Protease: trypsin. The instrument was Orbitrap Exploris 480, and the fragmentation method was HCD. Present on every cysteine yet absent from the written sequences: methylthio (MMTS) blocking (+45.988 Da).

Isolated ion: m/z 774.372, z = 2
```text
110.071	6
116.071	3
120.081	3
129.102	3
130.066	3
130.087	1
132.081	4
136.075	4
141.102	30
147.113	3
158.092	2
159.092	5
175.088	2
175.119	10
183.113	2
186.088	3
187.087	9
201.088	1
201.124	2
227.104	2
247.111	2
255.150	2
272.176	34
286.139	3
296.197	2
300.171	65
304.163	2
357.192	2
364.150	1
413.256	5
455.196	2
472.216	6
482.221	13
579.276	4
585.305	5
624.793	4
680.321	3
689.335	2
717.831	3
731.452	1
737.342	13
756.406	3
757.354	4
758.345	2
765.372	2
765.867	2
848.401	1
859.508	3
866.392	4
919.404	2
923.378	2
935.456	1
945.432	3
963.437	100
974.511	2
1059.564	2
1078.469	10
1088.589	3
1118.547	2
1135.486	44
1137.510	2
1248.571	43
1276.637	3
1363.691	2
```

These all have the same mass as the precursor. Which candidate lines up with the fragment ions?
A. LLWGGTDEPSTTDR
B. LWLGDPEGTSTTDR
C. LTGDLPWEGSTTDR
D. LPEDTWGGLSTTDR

B fits best.

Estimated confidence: firm
Fragment assignments: 175.12 (y1), 579.28 (y5), 680.32 (y6), 737.34 (y7), 866.39 (y8), 963.44 (y9), 482.22 (y9^2), 1078.47 (y10), 1135.49 (y11), 1248.57 (y12), 624.79 (y12^2), 717.83 (y13^2), 300.17 (b2), 413.26 (b3), 585.31 (b5), 158.09 (y1-17), 945.43 (y9-18), 272.18 (a2), 765.37 (precursor-18^2), 765.87 (precursor-17^2), 227.10 (internal PE), 286.14 (internal LGD), 357.19 (internal WLG), 472.22 (internal WLGD), 159.09 (immonium W)